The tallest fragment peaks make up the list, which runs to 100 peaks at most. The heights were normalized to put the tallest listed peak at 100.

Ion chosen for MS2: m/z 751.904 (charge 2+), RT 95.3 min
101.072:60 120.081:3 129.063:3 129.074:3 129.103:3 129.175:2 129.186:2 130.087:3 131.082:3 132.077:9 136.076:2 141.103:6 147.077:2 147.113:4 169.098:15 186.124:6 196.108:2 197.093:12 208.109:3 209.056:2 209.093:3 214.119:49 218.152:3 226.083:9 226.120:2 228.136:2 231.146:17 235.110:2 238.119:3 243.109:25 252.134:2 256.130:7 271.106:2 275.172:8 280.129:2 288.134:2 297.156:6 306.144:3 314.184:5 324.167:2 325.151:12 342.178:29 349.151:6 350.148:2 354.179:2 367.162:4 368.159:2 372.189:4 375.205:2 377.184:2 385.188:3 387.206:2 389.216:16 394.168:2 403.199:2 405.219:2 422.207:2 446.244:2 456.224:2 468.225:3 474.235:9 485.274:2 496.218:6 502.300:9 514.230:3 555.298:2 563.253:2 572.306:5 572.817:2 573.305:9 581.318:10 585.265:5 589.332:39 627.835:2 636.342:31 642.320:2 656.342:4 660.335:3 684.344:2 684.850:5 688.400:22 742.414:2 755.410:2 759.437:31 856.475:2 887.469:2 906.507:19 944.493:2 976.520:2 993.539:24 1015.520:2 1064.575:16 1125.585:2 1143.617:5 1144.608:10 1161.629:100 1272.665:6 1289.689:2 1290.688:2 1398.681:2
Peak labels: 147.113 y1+, 218.152 y2+, 275.172 y3+, 389.216 y4+, 502.300 y5+, 589.332 y6+, 688.400 y7+, 759.437 y8+, 906.507 y9+, 993.539 y10+, 1064.575 y11+, 1161.629 y12+, 581.318 y12++, 1289.689 y13+, 214.119 b2+, 342.178 b3+, 129.103 y1-H2O+, 130.087 y1-NH3+, 372.189 y4-NH3+, 485.274 y5-NH3+, 572.306 y6-NH3+, 742.414 y8-NH3+, 976.520 y10-NH3+, 1143.617 y12-H2O+, 1144.608 y12-NH3+, 1272.665 y13-NH3+, 636.342 y13-H2O++, 196.108 b2-H2O+, 197.093 b2-NH3+, 324.167 b3-H2O+, 325.151 b3-NH3+, 422.207 b4-NH3+, 186.124 a2+, 314.184 a3+, 141.103 internal PA-CO, 169.098 internal PA, 226.120 internal QP, 228.136 internal LN, 235.110 internal SF, 238.119 internal PAS-H2O, 243.109 internal NQ, 256.130 internal PAS, 288.134 internal ASF-H2O, 297.156 internal QPA, 306.144 internal ASF, 377.184 internal ASFA, 403.199 internal PASF, 474.235 internal PASFA, 573.305 internal PASFAV, 101.072 immonium Q, 120.081 immonium F, 1290.688 y13+ 13C
Potential peptides:
  VNQPASFAVSLNGAK (confident, 99%)
Chemical formula: C66H107N19O21 | Monoisotopic mass: 1501.7889 Da | Intensity explained: 82% | Bonds covered: 13 of 14

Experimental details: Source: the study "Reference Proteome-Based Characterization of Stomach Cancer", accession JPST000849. Origin (species): Homo sapiens. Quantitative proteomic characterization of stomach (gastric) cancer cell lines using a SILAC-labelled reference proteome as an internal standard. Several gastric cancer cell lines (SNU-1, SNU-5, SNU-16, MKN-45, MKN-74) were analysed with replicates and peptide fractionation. The digest was prepared with trypsin. The mass spectrometer used was Q Exactive, with HCD as the fragmentation method.